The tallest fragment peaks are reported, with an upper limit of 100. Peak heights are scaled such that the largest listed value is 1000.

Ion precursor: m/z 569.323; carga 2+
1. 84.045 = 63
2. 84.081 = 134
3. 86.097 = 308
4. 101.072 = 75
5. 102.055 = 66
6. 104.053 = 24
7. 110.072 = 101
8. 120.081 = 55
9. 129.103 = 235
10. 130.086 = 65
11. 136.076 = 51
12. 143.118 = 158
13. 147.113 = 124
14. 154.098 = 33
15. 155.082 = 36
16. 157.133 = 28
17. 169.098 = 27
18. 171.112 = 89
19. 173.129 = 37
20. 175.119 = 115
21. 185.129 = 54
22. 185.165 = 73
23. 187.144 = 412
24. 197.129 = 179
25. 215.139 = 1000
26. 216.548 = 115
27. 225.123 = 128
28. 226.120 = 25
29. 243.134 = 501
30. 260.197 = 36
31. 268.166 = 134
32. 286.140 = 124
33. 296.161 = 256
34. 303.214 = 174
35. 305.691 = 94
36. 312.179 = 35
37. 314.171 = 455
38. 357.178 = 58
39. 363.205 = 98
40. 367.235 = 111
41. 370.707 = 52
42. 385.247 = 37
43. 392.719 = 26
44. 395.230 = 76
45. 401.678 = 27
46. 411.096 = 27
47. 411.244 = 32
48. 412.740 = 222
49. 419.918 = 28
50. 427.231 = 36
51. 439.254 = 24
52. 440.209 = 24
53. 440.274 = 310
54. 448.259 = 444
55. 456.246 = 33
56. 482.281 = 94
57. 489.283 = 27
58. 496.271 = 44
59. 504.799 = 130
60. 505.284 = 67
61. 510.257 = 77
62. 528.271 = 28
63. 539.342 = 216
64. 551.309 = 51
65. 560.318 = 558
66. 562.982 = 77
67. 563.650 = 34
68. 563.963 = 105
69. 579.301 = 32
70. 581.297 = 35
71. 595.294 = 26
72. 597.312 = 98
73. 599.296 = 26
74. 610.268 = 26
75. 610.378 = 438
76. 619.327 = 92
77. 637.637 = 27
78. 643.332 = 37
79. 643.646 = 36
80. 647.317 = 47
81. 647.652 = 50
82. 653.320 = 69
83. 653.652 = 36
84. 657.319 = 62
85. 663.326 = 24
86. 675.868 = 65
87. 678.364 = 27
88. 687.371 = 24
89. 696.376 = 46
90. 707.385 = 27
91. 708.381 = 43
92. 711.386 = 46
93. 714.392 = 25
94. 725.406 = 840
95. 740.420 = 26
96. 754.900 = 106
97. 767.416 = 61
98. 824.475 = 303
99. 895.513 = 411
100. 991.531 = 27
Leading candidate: ELAVDAVHRK
Confidence: 0.99
Modifications: none | Monoisotopic mass: 1136.6302 Da | Matched intensity: 71% | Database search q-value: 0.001 | Order taken from the database: none
Assigned peaks: 215.139 (a2) | 725.406 (y6) | 560.318 (p-H2O 2+) | 243.134 (b2) | 314.171 (b3) | 448.259 (y8 2+) | 610.378 (y5) | 895.513 (y8) | 440.274 (y3) | 86.097 (imm L/I) | 824.475 (y7) | 296.161 (b3-H2O) | 129.103 (y1-H2O) | 412.740 (y7 2+) | 539.342 (y4) | 303.214 (y2) | 143.118 (internal AV-CO) | 84.081 (imm K-NH3) | 504.799 (y9 2+) | 225.123 (b2-H2O) | 286.140 (internal AVD) | 147.113 (y1) | 110.072 (imm H) | 363.205 (y6 2+) | 305.691 (y5 2+) | 171.112 (internal AV) | 510.257 (b5-H2O) | 395.230 (b4-H2O) | 102.055 (a1) | 130.086 (y1-NH3) | 84.045 (imm E-H2O) | 357.178 (internal AVDA) | 185.129 (internal LA) | 496.271 (b9 2+) | 708.381 (y6-NH3) | 581.297 (b6-H2O) | 157.133 (internal LA-CO) | 528.271 (b5) | 991.531 (b9) | 439.254 (y8-H2O 2+)

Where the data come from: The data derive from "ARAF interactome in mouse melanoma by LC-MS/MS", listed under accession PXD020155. Organism(s): Mus musculus. The sample: strain: NRAS-mutated mouse melanoma cells; material: cultured melanoma cells; medium: HAM F-12 with 10% fetal bovine serum; extract: anti-ARAF immunoprecipitation, on-bead tryptic digest. Peptides were generated by digestion with trypsin. MS2 spectra: HCD, acquired on Q Exactive HF-X.